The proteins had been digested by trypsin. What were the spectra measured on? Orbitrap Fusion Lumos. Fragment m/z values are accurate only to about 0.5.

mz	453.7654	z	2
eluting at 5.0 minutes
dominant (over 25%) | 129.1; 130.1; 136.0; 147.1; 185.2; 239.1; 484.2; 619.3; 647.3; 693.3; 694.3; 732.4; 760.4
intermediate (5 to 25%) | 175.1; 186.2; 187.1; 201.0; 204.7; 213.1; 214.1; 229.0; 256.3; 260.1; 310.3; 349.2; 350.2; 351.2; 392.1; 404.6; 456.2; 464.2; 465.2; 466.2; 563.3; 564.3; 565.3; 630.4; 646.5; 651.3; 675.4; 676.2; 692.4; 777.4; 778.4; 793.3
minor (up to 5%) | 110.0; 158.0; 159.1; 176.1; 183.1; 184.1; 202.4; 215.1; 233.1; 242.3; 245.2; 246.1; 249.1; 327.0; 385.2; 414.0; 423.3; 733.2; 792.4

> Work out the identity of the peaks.
129.1  y1-H2O+
136.0  imm. Y
147.1  y1+
239.1  b2-NH3+
256.3  b2+
260.1  y2+
423.3  y3+
456.2  a4+
484.2  b4+
630.4  b5-NH3+
647.3  b5+
651.3  y5+
760.4  b6+

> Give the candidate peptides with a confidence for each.
VRPMYLK (confidence 0.95)